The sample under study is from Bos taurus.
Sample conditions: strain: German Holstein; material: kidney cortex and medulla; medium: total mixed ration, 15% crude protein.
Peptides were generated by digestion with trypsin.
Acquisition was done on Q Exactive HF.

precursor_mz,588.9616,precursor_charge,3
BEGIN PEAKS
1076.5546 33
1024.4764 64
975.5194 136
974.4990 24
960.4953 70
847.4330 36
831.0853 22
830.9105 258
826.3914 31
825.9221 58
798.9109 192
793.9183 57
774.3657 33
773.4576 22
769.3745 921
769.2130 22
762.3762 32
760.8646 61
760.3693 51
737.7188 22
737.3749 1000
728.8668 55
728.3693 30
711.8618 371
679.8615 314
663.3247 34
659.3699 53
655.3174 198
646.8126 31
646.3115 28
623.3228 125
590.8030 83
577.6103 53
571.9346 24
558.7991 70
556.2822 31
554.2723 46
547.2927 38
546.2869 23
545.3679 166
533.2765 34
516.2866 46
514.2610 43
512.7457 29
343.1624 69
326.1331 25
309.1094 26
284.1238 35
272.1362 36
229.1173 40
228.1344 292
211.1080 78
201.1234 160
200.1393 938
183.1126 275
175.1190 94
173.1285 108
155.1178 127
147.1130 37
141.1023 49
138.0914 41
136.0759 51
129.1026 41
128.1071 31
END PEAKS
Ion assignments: 175.1190 [y1 +R] | 516.2866 [y4 +NLN] | 663.3247 [y5 +M[Oxidation]] | 826.3914 [y6 +Y] | 1024.4764 [y8 +PT] | 512.7457 [y8 2+] | 590.8030 [y9 2+ +R] | 655.3174 [y10 2+ +E] | 711.8618 [y11 2+ +I] | 769.3745 [y12 2+ +D] | 825.9221 [y13 2+ +L] | 228.1344 [b2 +NL] | 343.1624 [b3 +D] | 272.1362 [y2-NH3] | 960.4953 [y8-CH4SO] | 558.7991 [y9-CH4SO 2+] | 623.3228 [y10-CH4SO 2+] | 646.3115 [y10-H2O 2+] | 646.8126 [y10-NH3 2+] | 679.8615 [y11-CH4SO 2+] | 737.3749 [y12-CH4SO 2+] | 760.3693 [y12-H2O 2+] | 760.8646 [y12-NH3 2+] | 793.9183 [y13-CH4SO 2+] | 211.1080 [b2-NH3] | 326.1331 [b3-NH3] | 200.1393 [a2] | 201.1234 [internal LD-CO] | 229.1173 [internal LD] | 514.2610 [internal DIER] | 136.0759 [imm Y]
Assignment: NLDIERPTYM[Oxidation]NLNR
Assignment confidence: 0.99
Modified residues: oxidation on M10; Chemical formula: C74H121N23O25S; Bonds covered: 10 of 13; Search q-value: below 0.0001; Protein: Tubulin alpha chain (LOC100141266, A0AAF6ZD99); Residues: 232-245; Residues the ladder does not order: P7-T8, N11-N13